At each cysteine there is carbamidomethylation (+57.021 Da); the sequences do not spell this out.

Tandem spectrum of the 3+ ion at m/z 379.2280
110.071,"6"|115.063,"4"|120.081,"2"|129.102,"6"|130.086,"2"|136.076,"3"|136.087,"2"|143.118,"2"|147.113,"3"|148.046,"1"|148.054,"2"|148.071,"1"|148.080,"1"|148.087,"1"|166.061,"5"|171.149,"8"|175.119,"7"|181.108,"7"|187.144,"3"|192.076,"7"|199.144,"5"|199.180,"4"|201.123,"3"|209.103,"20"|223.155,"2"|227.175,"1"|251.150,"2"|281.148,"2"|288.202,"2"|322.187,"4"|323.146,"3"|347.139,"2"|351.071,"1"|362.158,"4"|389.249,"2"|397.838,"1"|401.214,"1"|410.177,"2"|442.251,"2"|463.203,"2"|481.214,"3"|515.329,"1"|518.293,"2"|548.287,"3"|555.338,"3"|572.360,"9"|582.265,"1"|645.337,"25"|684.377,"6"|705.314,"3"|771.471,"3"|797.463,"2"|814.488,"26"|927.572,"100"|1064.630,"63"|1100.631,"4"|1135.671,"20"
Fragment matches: 110.071 H immonium, 175.119 y1, 181.108 a2, 199.180 internal LI-CO, 209.103 b2, 223.155 internal HL-CO, 227.175 internal LI, 251.150 internal HL, 322.187 b3, 442.251 y3-NH3, 555.338 y4-NH3, 572.360 y4, 684.377 y5-NH3, 797.463 y6-NH3, 814.488 y6, 927.572 y7, 1064.630 y8, 1135.671 prec
Possible peptides:
1) AHLIELQRR | confident, 99%
Modified residues: none
Formula: C49H86N18O13
Precursor mass error: -0.0 ppm
Intensity explained: 69%
Backbone bonds with an ion: 5 of 8
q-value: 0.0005
Source protein: Unconventional myosin-Ig (Myo1g, Q5SUA5)
Order taken from the database: I4-E5, L6-R8

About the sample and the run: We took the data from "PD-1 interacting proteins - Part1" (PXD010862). Taxonomy: Mus musculus. Sample conditions: material: CD4+ effector T cells; extract: Strep-Tactin affinity purification of PD-1 complexes. The protease here was trypsin. Measured on Orbitrap Fusion Lumos. Processing: isotope clusters collapsed and converted to charge 1; other peaks left as measured.